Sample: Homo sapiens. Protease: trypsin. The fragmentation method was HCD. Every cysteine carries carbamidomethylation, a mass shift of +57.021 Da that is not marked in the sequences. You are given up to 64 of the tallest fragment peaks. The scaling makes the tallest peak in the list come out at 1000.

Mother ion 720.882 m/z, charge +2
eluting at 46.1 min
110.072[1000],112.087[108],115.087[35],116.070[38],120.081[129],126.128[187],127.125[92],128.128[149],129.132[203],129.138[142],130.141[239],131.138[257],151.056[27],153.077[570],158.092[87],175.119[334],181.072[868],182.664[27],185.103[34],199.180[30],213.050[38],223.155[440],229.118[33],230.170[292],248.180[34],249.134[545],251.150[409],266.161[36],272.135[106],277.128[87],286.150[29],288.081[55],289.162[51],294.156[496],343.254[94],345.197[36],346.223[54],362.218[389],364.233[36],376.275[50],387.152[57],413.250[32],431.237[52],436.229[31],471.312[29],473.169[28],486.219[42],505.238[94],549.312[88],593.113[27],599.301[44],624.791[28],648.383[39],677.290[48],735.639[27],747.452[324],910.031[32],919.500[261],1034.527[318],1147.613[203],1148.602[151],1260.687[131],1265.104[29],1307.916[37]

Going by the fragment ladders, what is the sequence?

The neutral mass of the precursor (m/z 720.882, 2+) is 1439.749 Da.

y series, read from the C-terminus, starting from water plus a proton (19.018):
y1 175.119: +156.101 = R
y2 289.162: +114.043 = N
y3 436.229: +147.067 = F
y4 549.312: +113.083 = L/I
y5 648.383: +99.071 = V
y6 747.452: +99.069 = V
y8 919.500: +172.048 = maybe D + G; order not shown
y9 1034.527: +115.027 = D
y10 1147.613: +113.086 = L/I
y11 1260.687: +113.074 = L/I
Delta mass, final y ion to intact peptide (MH+): 180.07 = H with the terminal +43.01

b ions: N-terminus first, starting mass one proton (1.007):
b1 181.072: +180.065 = H with the terminal +43.01
b2 294.156: +113.084 = L/I

These steps get as far as [+43.0058]-HLLD[172.048 Da]VVLFNR, leaving the gaps open. L is written for L/I.

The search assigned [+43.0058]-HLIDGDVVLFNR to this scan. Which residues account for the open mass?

172.048 = GD (calculated 172.048)
The peptide's calculated mass is 1439.752 Da.

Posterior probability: 99%
Fragment ions:
H immonium: 110.072
R-NH3 immonium: 112.087
F immonium: 120.081
a1: 153.077
y1-NH3: 158.092
y1: 175.119
b1: 181.072
int(ID): 229.118
a2: 266.161
y2-NH3: 272.135
int(DGD): 288.081
y2: 289.162
b2: 294.156
int(DGDV): 387.152
y3: 436.229
y4: 549.312
y5: 648.383
y6: 747.452
y8: 919.500
y9: 1034.527
y10: 1147.613
y11: 1260.687